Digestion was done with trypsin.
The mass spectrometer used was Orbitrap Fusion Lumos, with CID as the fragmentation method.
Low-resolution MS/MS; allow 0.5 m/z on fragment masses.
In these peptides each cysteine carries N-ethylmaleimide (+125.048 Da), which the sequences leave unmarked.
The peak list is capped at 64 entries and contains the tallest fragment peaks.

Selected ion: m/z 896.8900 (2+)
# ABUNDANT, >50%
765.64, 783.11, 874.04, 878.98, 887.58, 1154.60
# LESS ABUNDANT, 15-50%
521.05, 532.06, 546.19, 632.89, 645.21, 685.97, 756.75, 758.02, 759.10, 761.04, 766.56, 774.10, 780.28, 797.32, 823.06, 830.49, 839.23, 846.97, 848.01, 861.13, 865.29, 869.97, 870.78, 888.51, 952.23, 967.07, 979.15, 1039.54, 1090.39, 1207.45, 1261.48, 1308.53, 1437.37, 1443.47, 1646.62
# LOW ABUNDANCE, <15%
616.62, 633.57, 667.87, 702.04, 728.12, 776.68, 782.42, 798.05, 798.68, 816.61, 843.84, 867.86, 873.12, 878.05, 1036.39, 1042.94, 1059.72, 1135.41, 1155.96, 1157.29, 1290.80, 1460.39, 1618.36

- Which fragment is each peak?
  532.06: y4, 632.89: y5 +T, 761.04: y6 +Q, 979.15: y8 +MS, 1207.45: y9 +C, 1308.53: y10 +T, 1437.37: y11 +E, 783.11: y12^2 +Q, 1261.48: b10, 1618.36: b13 +GWN, 887.58: prec-H2O^2

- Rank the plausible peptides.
  NIQETCMSQTGWNR (99%)

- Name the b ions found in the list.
  b10 and b13.

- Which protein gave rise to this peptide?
  Glucose-6-phosphate 1-dehydrogenase X (G6pdx, Q00612), residues 153 to 166.

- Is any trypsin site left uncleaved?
  No missed sites.

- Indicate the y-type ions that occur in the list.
  y4, y5, y6, y8, y9, y10, y11 and y12.